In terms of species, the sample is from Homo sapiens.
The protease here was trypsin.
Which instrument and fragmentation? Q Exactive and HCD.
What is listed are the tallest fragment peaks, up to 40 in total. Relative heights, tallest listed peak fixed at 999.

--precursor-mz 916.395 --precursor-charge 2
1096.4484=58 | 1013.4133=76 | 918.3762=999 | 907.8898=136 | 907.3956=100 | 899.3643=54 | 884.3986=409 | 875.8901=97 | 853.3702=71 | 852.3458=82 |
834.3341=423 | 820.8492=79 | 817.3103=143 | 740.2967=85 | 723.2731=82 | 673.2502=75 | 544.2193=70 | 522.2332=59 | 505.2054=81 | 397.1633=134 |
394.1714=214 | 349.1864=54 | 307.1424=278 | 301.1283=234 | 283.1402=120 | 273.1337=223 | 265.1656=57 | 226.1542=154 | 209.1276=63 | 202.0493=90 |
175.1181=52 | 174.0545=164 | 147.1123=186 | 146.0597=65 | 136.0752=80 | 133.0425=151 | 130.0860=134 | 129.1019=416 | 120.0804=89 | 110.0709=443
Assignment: KPGQNFM[Oxidation]C[Carbamidomethyl]LW[Dioxidation]QSC[Carbamidomethyl]K [fairly confident, 90%]
Modifications: oxidation on M7, carbamidomethylation on C8, dioxidation on W10 and carbamidomethylation on C13; Theoretical neutral mass: 1830.7851 Da; Share of listed intensity explained: 52%; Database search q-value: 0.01; Protein match: AT-rich interactive domain-containing protein 2 (ARID2, Q68CP9); Residues: 1627-1640; Species: Homo sapiens; Neutral mass: 1830.775 Da
Fragment assignments:
ion	m/z
immonium F	120.0804
y1-H2O	129.1019
y1-NH3	130.0860
immonium C(cam)	133.0425
y1	147.1123
b2-NH3	209.1276
b2	226.1542
b3-H2O	265.1656
int PGQ	283.1402
y2	307.1424
y3	394.1714
y4-NH3	505.2054
y4	522.2332
y5-NH3	723.2731
y5	740.2967
b13-H2O++	834.3341
y13++	852.3458
parent-CH4SO++	884.3986
parent-H2O++	907.3956
parent-NH3++	907.8898
y7	1013.4133
y8-CH4SO	1096.4484